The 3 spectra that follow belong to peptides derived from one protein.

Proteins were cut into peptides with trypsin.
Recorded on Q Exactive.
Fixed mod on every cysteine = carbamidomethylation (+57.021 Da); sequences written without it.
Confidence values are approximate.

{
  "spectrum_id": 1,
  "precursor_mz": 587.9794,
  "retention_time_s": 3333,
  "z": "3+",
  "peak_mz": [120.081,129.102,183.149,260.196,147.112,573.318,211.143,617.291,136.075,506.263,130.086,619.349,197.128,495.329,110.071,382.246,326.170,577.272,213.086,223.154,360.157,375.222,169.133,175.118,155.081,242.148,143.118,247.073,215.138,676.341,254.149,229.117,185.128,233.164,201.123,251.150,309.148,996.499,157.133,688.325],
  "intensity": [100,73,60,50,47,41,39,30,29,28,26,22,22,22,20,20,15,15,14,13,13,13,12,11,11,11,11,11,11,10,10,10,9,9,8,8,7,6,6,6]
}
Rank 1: KGPVITDNGNFIMDIK (confident)
Annotated peaks: 120.081 immonium F, 129.102 y1-H2O+, 130.086 y1-NH3+, 147.112 y1+, 254.149 int. GPV, 260.196 y2+, 360.157 int. IMD, 375.222 y3+, 382.246 b4+, 495.329 b5+, 506.263 y4+, 619.349 y5+, 996.499 b10+

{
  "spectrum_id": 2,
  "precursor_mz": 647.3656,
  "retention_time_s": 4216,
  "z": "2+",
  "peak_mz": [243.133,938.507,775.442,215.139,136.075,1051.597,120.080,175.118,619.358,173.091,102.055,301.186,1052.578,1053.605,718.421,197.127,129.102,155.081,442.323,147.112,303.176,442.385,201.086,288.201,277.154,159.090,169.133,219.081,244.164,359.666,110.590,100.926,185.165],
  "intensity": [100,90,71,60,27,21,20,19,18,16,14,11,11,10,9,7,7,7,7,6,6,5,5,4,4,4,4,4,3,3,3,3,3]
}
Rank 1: LEIYGVSMIIR (confident)
Annotated peaks: 102.055 immonium E, 136.075 immonium Y, 175.118 y1+, 215.139 a2+, 219.081 int. SM, 243.133 b2+, 277.154 int. IY, 288.201 y2+, 619.358 y5+, 718.421 y6+, 775.442 y7+, 938.507 y8+, 1051.597 y9+

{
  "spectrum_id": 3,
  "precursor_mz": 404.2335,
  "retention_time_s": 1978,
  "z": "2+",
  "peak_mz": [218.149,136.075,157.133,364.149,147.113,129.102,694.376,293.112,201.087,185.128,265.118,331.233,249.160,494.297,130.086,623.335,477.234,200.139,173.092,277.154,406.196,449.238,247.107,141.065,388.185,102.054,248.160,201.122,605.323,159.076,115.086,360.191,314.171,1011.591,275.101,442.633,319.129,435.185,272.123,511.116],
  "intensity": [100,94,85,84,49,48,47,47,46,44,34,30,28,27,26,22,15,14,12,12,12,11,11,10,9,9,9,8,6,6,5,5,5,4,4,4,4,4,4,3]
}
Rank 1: LAEYIAK (confident)
Annotated peaks: 102.054 immonium E, 129.102 y1-H2O+, 130.086 y1-NH3+, 136.075 immonium Y, 147.113 y1+, 157.133 a2+, 173.092 int. AE-CO, 185.128 b2+, 200.139 y2-H2O+, 201.087 int. AE, 201.122 y2-NH3+, 218.149 y2+, 249.160 int. YI-CO, 265.118 int. EY-CO, 275.101 int. EY-H2O, 277.154 int. YI, 293.112 int. EY, 314.171 b3+, 331.233 y3+, 364.149 int. AEY, 388.185 int. EYI-H2O, 406.196 int. EYI, 449.238 a4+, 477.234 b4+, 494.297 y4+, 605.323 y5-H2O+, 623.335 y5+, 694.376 y6+

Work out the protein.
Ribose-5-phosphate isomerase A (rpiA, A0AA87TEU0, Treponema medium).

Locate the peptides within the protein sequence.
LAEYIAK (49-55), LEIYGVSMIIR (165-175), KGPVITDNGNFIMDIK (181-196).

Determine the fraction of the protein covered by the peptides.
14% of the sequence (34 out of 243 residues).